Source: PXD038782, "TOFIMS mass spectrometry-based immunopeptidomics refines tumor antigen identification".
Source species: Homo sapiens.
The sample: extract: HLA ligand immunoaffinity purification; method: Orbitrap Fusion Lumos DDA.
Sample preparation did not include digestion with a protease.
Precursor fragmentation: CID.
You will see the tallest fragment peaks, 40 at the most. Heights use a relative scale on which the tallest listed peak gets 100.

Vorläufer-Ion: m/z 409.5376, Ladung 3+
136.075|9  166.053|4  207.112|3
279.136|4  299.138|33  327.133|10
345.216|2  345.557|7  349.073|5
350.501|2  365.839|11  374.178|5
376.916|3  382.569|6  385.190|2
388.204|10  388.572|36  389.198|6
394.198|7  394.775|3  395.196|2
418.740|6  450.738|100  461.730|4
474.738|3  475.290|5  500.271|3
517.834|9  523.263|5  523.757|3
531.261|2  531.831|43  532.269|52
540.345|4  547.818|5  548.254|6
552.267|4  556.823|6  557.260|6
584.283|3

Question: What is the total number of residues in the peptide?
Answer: The peptide is 9 residues long.

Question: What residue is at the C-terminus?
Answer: Leucine or isoleucine (L/I)

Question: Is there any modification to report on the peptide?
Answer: Yes (oxidation on M8).

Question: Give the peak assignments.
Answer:
| m/z | ion |
|---|---|
| 279.136 | y2 |
| 394.198 | y6^2+ |
| 450.738 | y7^2+ |
| 532.269 | y8^2+ |
| 327.133 | b2 |
| 474.738 | b7^2+ |
| 548.254 | b8^2+ |
| 385.190 | y6-H2O^2+ |
| 418.740 | y7-CH4SO^2+ |
| 500.271 | y8-CH4SO^2+ |
| 523.263 | y8-H2O^2+ |
| 523.757 | y8-NH3^2+ |
| 299.138 | a2 |
| 388.204 | precursor-CH4SO^3+ |
| 136.075 | Y immonium |

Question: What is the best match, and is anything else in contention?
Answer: YYLNRTHM[+15.9949]L
How sure: 0.99

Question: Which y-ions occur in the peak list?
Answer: y2, y6, y7 and y8.

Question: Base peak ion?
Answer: m/z 450.738 represents y7^2+, namely the last 7 residues (LNRTHML), charge 2+.

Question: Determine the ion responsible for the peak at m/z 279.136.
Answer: That peak, m/z 279.136, is y2: the last 2 residues (ML), charge 1+.